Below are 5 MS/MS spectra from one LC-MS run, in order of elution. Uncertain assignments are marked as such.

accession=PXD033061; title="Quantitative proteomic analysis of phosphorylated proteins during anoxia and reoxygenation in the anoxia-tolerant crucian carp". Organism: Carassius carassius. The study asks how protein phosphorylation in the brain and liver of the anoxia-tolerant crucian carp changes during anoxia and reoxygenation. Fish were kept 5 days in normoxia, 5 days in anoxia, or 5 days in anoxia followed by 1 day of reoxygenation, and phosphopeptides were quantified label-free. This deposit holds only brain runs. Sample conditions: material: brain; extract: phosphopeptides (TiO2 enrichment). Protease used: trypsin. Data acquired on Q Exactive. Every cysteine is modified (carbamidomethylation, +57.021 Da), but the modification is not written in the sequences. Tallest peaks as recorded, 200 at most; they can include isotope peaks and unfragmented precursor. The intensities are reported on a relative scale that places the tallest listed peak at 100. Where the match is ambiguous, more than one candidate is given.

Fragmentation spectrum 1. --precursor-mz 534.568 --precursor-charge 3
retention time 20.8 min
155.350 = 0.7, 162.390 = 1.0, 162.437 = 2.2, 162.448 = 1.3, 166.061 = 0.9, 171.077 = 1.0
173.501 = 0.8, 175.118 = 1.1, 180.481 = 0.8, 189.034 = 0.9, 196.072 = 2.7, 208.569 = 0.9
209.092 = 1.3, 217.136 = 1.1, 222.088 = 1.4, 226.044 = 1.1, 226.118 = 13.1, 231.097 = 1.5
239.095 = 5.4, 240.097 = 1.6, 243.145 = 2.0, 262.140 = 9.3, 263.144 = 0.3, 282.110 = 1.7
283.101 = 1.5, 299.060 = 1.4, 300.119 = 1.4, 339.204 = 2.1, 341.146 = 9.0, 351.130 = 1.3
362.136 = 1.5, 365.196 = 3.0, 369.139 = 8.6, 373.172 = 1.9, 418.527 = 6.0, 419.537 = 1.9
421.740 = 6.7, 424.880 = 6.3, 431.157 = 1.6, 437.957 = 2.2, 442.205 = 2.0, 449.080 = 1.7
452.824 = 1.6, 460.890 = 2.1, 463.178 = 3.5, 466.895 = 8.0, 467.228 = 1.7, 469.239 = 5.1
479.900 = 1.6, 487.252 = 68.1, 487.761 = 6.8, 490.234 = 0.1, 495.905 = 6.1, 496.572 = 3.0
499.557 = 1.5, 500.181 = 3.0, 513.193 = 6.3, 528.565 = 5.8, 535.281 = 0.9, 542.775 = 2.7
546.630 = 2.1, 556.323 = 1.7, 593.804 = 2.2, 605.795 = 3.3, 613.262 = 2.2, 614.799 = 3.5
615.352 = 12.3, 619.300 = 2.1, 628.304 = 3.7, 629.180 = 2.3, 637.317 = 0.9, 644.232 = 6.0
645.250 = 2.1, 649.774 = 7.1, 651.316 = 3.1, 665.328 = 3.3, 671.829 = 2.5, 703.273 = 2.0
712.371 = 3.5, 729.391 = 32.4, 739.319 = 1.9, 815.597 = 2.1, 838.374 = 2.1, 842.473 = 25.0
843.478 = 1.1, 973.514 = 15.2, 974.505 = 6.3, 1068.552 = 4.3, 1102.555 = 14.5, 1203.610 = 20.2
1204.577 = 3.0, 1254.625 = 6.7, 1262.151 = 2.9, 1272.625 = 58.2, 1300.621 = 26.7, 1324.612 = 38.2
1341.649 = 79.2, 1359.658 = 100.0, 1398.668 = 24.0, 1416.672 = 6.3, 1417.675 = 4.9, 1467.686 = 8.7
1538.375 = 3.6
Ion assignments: 262.140 is y2 +DK; 487.252 is y4 +PQ; 615.352 is y5 +K; 729.391 is y6 +N; 365.196 is y6 2+; 842.473 is y7 +L; 421.740 is y7 2+; 973.514 is y8 +M; 1102.555 is y9 +E; 1203.610 is y10 +T; 629.180 is b6; 373.172 is y3-NH3; 469.239 is y4-H2O; 712.371 is y6-NH3; 542.775 is y9-H2O 2+; 1272.625 is y11-H2O; 637.317 is y11-NH3 2+; 1359.658 is y12-H2O; 1416.672 is y13-H2O; 528.565 is precursor-H2O 3+; 226.118 is int PQ; 231.097 is int TE; 243.145 is int NK; 341.146 is int PQD; 362.136 is int TEM; 263.144 is y2 13C; 843.478 is y7 13C; 1417.675 is y13-H2O 13C
Top candidate: S(ph)GSSTEMLNKPQDK
Certainty: tentative, 50%
Competing matches: SGS(ph)STEMLNKPQDK - speculative, 30%; SGSS(ph)TEMLNKPQDK - speculative, 15%
Too few site-determining ions to place the modification firmly.
Neutral mass: 1600.682 Da

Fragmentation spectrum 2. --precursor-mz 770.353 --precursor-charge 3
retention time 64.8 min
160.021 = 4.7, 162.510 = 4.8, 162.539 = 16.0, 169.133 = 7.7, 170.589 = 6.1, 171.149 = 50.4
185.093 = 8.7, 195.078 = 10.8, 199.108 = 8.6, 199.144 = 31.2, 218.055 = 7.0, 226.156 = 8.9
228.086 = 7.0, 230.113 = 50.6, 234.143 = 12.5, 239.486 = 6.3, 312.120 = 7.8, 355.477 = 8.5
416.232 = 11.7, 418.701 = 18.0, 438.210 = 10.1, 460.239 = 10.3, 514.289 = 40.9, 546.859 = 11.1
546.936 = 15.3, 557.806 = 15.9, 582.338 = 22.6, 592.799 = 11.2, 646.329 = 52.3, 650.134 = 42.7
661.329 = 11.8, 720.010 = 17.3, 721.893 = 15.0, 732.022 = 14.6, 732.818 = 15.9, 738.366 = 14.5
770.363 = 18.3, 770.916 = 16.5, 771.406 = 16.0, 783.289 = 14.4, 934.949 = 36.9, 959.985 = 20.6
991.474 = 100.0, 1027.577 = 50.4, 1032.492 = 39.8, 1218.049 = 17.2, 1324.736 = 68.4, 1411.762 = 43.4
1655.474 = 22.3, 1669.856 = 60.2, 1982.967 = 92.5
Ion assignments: 646.329 is y6; 416.232 is y8 2+ +GK; 1027.577 is y10 +PV; 514.289 is y10 2+; 557.806 is y11 2+ +S; 1324.736 is y13 +PL; 230.113 is b2 +TQ; 582.338 is y6-CH4SO; 991.474 is y19-H3PO4 2+
Top candidate: TQNSEEES(ph)PLSPVGKPM(ox)GIGR
Certainty: tentative, 45%
Competing matches: TQNS(ph)EEESPLSPVGKPM(ox)GIGR - tentative, 45%
Too few site-determining ions to place the modification firmly.
Neutral mass: 2308.037 Da

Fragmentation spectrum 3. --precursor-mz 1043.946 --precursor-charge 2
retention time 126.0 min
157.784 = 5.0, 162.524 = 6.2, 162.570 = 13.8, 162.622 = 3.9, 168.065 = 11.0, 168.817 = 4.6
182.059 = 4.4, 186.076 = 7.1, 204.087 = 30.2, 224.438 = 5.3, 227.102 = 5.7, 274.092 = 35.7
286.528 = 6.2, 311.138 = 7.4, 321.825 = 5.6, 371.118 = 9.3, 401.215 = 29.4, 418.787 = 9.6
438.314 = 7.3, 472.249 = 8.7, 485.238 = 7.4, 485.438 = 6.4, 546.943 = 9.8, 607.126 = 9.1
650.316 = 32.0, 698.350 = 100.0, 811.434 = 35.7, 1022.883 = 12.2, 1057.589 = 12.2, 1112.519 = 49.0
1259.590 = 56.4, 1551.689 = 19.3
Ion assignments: 401.215 is y3 +PER; 472.249 is y4 +A; 698.350 is y6 +PE; 811.434 is y7 +I; 1112.519 is y10 +GED; 1259.590 is y11 +F; 1551.689 is y13 +YE; 371.118 is b4-H2O; 227.102 is int PE; 311.138 is int FY
Top candidate: DDGTFYEFGEDIPEAPER
Certainty: good, 90%
Monoisotopic mass: 2085.8803 Da; Neutral mass: 2085.877 Da

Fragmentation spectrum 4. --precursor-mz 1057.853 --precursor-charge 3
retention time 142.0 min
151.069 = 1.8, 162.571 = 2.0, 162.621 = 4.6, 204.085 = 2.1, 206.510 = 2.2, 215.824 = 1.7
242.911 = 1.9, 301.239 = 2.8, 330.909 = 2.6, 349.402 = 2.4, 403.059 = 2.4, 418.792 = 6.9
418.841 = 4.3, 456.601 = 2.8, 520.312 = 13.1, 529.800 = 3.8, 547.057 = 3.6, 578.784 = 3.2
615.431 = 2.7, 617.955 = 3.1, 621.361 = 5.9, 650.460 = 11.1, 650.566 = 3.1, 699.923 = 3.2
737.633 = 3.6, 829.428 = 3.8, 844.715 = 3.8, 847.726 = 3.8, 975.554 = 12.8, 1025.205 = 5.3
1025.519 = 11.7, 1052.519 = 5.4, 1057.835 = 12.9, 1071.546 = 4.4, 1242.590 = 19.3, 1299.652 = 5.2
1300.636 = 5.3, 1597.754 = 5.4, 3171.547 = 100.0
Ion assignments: 520.312 is y4; 621.361 is y5 +T; 975.554 is y8 +PEK; 578.784 is y9 2+ +T(ph); 1300.636 is y21 2+; 829.428 is b7; 1071.546 is b9 +LE; 1299.652 is b11 +EV; 529.800 is y9-H3PO4 2+; 1025.205 is precursor-H3PO4 3+; 3171.547 is precursor
Top candidate: ITELDKELEEVTMQLQDT(ph)PEKTPYIK
Certainty: good, 90%
Monoisotopic mass: 3170.5346 Da; Neutral mass: 3170.537 Da

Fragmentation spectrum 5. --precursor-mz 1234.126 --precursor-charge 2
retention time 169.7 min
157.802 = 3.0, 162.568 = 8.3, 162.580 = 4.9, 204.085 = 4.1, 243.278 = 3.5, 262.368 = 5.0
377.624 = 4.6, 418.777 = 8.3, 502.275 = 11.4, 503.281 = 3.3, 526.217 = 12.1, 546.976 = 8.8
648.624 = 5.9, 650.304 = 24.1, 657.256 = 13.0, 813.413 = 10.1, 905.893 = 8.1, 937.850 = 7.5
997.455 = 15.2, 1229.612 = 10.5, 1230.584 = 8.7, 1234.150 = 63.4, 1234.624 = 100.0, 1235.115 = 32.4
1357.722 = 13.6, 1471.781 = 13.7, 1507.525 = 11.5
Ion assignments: 502.275 is y4; 813.413 is y7 +PVD; 1229.612 is y11; 1357.722 is y12 +K; 526.217 is b5; 657.256 is b6 +M; 997.455 is b9 +LNI; 503.281 is y4 13C
Top candidate: (pyro)-QALDDMLNILKDISTPVDVNNR
Certainty: good, 90%
Monoisotopic mass: 2466.2424 Da; Neutral mass: 2466.237 Da